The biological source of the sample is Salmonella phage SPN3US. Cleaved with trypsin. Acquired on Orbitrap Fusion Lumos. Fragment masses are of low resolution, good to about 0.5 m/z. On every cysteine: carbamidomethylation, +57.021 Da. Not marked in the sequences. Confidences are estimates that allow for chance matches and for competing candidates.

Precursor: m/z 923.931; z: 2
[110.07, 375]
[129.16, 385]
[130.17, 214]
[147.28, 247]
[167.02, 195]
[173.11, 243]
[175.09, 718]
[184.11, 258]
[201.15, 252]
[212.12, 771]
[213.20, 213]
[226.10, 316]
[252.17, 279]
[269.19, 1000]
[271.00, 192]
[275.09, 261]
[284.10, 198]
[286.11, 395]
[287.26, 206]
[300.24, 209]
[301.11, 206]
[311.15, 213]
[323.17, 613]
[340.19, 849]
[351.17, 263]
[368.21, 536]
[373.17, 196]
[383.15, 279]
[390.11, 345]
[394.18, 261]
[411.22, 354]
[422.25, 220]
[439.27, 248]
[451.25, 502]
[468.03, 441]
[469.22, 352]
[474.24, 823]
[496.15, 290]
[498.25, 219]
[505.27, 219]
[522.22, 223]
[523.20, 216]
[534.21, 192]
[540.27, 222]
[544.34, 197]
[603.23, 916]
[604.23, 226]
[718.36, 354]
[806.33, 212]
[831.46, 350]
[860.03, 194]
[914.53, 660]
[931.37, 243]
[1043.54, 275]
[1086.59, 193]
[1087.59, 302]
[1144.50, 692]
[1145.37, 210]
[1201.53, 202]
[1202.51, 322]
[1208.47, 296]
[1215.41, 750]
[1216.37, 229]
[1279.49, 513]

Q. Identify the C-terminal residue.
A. That is arginine (R).

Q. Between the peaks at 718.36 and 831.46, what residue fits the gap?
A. They sit 113.10 apart, and that matches leucine or isoleucine (L/I) (residue mass 113.08).

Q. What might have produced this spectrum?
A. EAPNGVATEM(+15.99)LDEGLER, probability 99%

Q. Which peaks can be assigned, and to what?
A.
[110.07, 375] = unknown
[129.16, 385] = unknown
[130.17, 214] = unknown
[147.28, 247] = unknown
[167.02, 195] = unknown
[173.11, 243] = a2
[175.09, 718] = y1
[184.11, 258] = unknown
[201.15, 252] = b2
[212.12, 771] = unknown
[213.20, 213] = unknown
[226.10, 316] = unknown
[252.17, 279] = unknown
[269.19, 1000] = unknown
[271.00, 192] = unknown
[275.09, 261] = unknown
[284.10, 198] = unknown
[286.11, 395] = unknown
[287.26, 206] = unknown
[300.24, 209] = unknown
[301.11, 206] = unknown
[311.15, 213] = unknown
[323.17, 613] = unknown
[340.19, 849] = unknown
[351.17, 263] = unknown
[368.21, 536] = unknown
[373.17, 196] = unknown
[383.15, 279] = unknown
[390.11, 345] = unknown
[394.18, 261] = b4-18
[411.22, 354] = unknown
[422.25, 220] = unknown
[439.27, 248] = unknown
[451.25, 502] = b5-18
[468.03, 441] = unknown
[469.22, 352] = unknown
[474.24, 823] = y4
[496.15, 290] = unknown
[498.25, 219] = unknown
[505.27, 219] = unknown
[522.22, 223] = unknown
[523.20, 216] = unknown
[534.21, 192] = unknown
[540.27, 222] = a6
[544.34, 197] = unknown
[603.23, 916] = y5
[604.23, 226] = y5 13C
[718.36, 354] = y6
[806.33, 212] = unknown
[831.46, 350] = y7
[860.03, 194] = unknown
[914.53, 660] = unknown
[931.37, 243] = unknown
[1043.54, 275] = unknown
[1086.59, 193] = unknown
[1087.59, 302] = unknown
[1144.50, 692] = unknown
[1145.37, 210] = unknown
[1201.53, 202] = unknown
[1202.51, 322] = unknown
[1208.47, 296] = y10
[1215.41, 750] = unknown
[1216.37, 229] = unknown
[1279.49, 513] = y11